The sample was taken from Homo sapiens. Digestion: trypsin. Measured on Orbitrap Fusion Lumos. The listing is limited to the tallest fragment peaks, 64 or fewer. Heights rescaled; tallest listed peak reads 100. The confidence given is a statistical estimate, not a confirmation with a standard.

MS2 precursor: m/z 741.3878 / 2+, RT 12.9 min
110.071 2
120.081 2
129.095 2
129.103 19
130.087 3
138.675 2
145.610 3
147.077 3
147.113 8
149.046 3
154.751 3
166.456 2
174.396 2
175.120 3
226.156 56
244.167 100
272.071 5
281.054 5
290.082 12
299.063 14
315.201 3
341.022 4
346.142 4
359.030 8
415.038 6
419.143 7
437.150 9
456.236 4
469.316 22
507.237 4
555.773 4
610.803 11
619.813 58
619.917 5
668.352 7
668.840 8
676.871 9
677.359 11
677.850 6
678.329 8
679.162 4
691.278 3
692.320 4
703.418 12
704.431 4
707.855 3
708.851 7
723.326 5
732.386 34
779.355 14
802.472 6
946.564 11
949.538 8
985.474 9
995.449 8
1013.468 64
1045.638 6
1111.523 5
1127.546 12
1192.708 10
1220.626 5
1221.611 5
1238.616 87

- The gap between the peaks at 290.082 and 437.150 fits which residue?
  The step is 147.068; phenylalanine (F) has residue mass 147.068 and matches it.

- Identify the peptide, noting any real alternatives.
  EC(cam)FVSRPHPKPK (very strong, 99%)

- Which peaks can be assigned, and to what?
  immonium H 110.071, immonium F 120.081, y(1)-H2O 129.103, y(1)-NH3 130.087, y(1) 147.113, y(2)-H2O 226.156, y(2) 244.167, b(2)-H2O 272.071, b(2) 290.082, b(3)-H2O 419.143, b(3) 437.150, y(4) 469.316, b(8)++ 507.237, b(10)-H2O++ 610.803, b(10)++ 619.813, y(11)-NH3++ 668.352, y(11)++ 676.871, precursor-H2O++ 732.386, b(6) 779.355, y(8) 946.564, a(8) 985.474, b(8)-H2O 995.449, b(8) 1013.468, y(9) 1045.638, y(10) 1192.708, b(10) 1238.616